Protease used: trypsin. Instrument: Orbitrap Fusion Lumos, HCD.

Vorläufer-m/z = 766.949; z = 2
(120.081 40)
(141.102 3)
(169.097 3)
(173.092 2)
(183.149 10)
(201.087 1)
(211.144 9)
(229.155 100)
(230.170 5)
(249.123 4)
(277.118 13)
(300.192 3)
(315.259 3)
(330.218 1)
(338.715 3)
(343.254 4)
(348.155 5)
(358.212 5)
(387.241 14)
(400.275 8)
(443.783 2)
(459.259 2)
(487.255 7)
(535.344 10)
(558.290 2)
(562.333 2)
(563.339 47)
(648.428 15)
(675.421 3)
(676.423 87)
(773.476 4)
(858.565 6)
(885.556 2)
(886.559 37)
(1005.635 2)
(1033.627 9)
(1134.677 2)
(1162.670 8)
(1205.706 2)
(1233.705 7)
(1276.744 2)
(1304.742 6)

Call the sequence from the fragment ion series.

From precursor m/z 766.949 and charge 2+, the neutral mass comes to 1531.883 Da.

b series, N-terminal end first, starting from the mass of a proton (1.007):
b1 343.254: +342.247 = L/I with the terminal +229.16
b2 400.275: +57.021 = G
b3 563.339: +163.064 = Y
b4 676.423: +113.084 = L/I
b5 773.476: +97.053 = P
b6 886.559: +113.083 = L/I
b7 1033.627: +147.068 = F
b8 1162.670: +129.043 = E
b9 1233.705: +71.035 = A
b10 1304.742: +71.037 = A
Step from the final b ion to the whole peptide (MH+ - H2O): 210.14 = a mass that would fit L/I + P

Sequence with mass gaps: [+229.1629]-LGYLPLFEAA{210.14}. Any L could be I.

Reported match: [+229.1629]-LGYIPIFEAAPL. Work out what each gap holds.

The gap of 210.14 is PL, calculated 210.137.
Its calculated mass is 1531.885 Da, and the precursor gives 1531.883.

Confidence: 99%
Fragment ions: immonium F at 120.081 | int AP-CO at 141.102 | int AP at 169.097 | int EA-CO at 173.092 | int EA at 201.087 | y2-H2O at 211.144 | y2 at 229.155 | cleaved tag at 230.170 | int FE-CO at 249.123 | int FE at 277.118 | y3 at 300.192 | a1 at 315.259 | b1 at 343.254 | int FEA at 348.155 | int PIF at 358.212 | b2 at 400.275 | int PIFE at 487.255 | a3 at 535.344 | int PIFEA at 558.290 | b3 at 563.339 | a4 at 648.428 | b4 at 676.423 | b5 at 773.476 | a6 at 858.565 | b6 at 886.559 | a7 at 1005.635 | b7 at 1033.627 | a8 at 1134.677 | b8 at 1162.670 | a9 at 1205.706 | b9 at 1233.705 | a10 at 1276.744 | b10 at 1304.742